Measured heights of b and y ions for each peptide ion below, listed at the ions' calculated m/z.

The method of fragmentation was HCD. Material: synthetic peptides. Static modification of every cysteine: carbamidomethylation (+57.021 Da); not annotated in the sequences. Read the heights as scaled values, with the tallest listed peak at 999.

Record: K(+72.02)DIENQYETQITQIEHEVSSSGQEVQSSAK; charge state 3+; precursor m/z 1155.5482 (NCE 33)
147.113 85 y1
218.150 47 y2
305.182 135 y3
316.150 999 b2
392.214 354 y4
429.234 822 b3
520.273 256 y5
558.277 270 b4
619.341 158 y6
672.320 210 b5
748.384 105 y7
780.368 79 y15(2+)
800.378 182 b6
933.464 118 y9
963.442 96 b7
1015.985 124 y19(2+)
1020.496 136 y10
1072.527 77 y20(2+)
1107.528 214 y11
1136.556 74 y21(2+)
1187.080 208 y22(2+)
1194.560 460 y12
1251.601 185 y23(2+)
1293.628 235 y13
1333.133 271 y24(2+)
1397.162 62 y25(2+)
1422.671 214 y14
1423.652 143 b24(2+)
1454.184 133 y26(2+)
1518.705 114 y27(2+)
1559.730 206 y15
1575.247 58 y28(2+)
1688.772 140 y16
1801.856 73 y17

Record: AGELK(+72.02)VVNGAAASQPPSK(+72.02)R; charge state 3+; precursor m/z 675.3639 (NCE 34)
129.066 34 b2
175.119 108 y1
258.108 65 b3
280.164 42 y4(2+)
328.690 276 y5(2+)
371.193 36 b4
462.267 24 y3
470.759 95 b9(2+)
471.754 15 y8(2+)
506.277 51 b10(2+)
541.796 16 b11(2+)
559.320 198 y4
571.302 82 y11(2+)
571.309 82 b5
656.373 999 y5
670.377 99 b6
769.445 59 b7
784.431 67 y6
871.463 135 y7
883.488 20 b8
925.486 14 b18(2+)
940.510 88 b9
942.500 67 y8
1011.547 80 b10
1013.537 43 y9
1082.584 51 b11
1141.596 12 y11
1153.621 12 b12
1354.707 9 y13

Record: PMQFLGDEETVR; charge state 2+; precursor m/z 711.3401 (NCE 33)
175.119 121 y1
229.101 335 b2
274.187 22 y2
357.159 541 b3
375.235 82 y3
459.730 17 y8(2+)
504.228 187 b4
504.278 108 y4
533.264 4 y9(2+)
597.293 6 y10(2+)
617.312 28 b5
633.320 336 y5
662.814 3 y11(2+)
674.333 5 b6
748.347 118 y6
789.360 15 b7
805.369 999 y7
918.453 699 y8
1065.521 841 y9
1193.580 507 y10
1324.620 235 y11

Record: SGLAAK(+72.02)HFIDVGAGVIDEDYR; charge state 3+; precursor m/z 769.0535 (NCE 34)
145.061 27 b2
175.119 101 y1
258.145 204 b3
329.182 70 b4
338.182 999 y2
400.219 43 b5
405.685 16 y6(2+)
442.735 16 b8(2+)
453.209 84 y3
455.219 7 y7(2+)
499.277 9 b9(2+)
556.790 116 b10(2+)
582.252 309 y4
600.335 48 b6
606.325 18 b11(2+)
634.835 52 b12(2+)
670.354 21 b13(2+)
697.279 546 y5
698.865 29 b14(2+)
737.394 126 b7
748.399 6 b15(2+)
810.363 941 y6
853.413 13 y15(2+)
884.462 218 b8
909.431 180 y7
953.471 24 y16(2+)
966.453 618 y8
988.989 9 y17(2+)
997.547 162 b9
1024.508 7 y18(2+)
1037.490 152 y9
1094.511 430 y10
1112.573 399 b10
1193.580 73 y11
1211.642 88 b11
1268.663 79 b12
1308.607 102 y12
1339.700 42 b13
1396.722 116 b14
1421.691 33 y13
1495.790 22 b15
1568.759 26 y14

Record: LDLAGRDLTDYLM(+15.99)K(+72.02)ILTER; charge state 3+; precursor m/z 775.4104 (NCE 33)
175.119 764 y1
229.118 218 b2
304.162 150 y2
342.202 90 b3
405.209 547 y3
413.239 29 b4
416.250 32 y6(2+)
489.768 135 y7(2+)
518.293 908 y4
535.777 96 b10(2+)
546.310 52 y8(2+)
617.309 58 b11(2+)
626.362 32 b6
631.377 775 y5
673.851 36 b12(2+)
741.389 89 b7
831.493 792 y6
854.473 87 b8
955.521 77 b9
956.496 110 y15(2+)
960.511 186 b16(2+)
978.529 517 y7
992.014 142 y16(2+)
1048.556 150 y17(2+)
1070.548 999 b10
1091.613 130 y8
1106.070 100 y18(2+)
1233.611 543 b11
1254.676 67 y9
1346.695 288 b12
1493.730 147 b13

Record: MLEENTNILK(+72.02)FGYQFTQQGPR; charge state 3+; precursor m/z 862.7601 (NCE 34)
175.119 762 y1
245.132 234 b2
272.172 276 y2
374.174 141 b3
417.217 126 y7(2+)
457.252 366 y4
585.310 250 y5
686.358 534 y6
832.351 207 b7
833.426 999 y7
945.435 437 b8
961.485 828 y8
1058.519 168 b9
1124.548 332 y9
1181.570 961 y10
1328.638 812 y11
1528.754 211 y12

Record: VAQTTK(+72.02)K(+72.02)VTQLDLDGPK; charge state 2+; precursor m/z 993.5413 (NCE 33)
147.113 36 y1
171.113 109 b2
244.166 92 y2
299.171 147 b3
301.187 596 y3
400.219 85 b4
416.214 191 y4
501.267 32 b5
529.298 305 y5
644.325 308 y6
701.383 58 b6
743.412 34 y12(2+)
757.409 293 y7
844.459 7 y14(2+)
885.468 196 y8
901.499 69 b7
986.515 999 y9
1000.567 23 b8
1085.584 879 y10
1285.700 770 y11
1342.758 10 b11
1485.816 298 y12
1586.864 223 y13
1687.911 163 y14